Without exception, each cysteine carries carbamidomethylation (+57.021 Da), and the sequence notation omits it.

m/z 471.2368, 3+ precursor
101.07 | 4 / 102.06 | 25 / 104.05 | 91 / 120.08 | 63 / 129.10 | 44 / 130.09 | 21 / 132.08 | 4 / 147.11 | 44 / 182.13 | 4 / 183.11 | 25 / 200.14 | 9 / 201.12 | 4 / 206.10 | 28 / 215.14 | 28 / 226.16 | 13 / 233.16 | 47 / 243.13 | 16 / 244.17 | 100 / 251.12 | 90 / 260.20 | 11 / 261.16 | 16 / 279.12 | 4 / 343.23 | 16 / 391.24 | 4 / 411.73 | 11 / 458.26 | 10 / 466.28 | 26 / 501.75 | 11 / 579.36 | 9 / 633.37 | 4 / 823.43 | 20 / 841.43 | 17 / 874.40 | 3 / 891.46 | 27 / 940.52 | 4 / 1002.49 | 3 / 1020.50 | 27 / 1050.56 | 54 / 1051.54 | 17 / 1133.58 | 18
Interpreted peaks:
147.11,y(1) +K
260.20,y(2) +L
391.24,y(3) +M
633.37,y(5) +NK
891.46,y(7) +EE
1020.50,y(8) +E
1133.58,y(9) +L
279.12,b(2) +MF
129.10,y(1)-H2O
130.09,y(1)-NH3
1002.49,y(8)-H2O
501.75,y(8)-H2O^2
251.12,a(2)
215.14,int. LE-CO
233.16,int. FL-CO
243.13,int. LE
261.16,int. FL
102.06,immonium E
104.05,immonium M
120.08,immonium F
Call: MFLEEENKMLK
Confidence: secure, 99%
PTMs: none
Explained intensity: 61%
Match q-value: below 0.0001
Protein's organism: Nitrososphaera viennensis
Measured neutral mass: 1410.689 Da

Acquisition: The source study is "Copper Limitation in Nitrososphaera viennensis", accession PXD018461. Organism: Nitrososphaera viennensis EN76. Digest: trypsin. Instrument for these spectra: Q Exactive Plus. Fragment peaks have been charge-reduced to 1+ wherever their charge could be determined.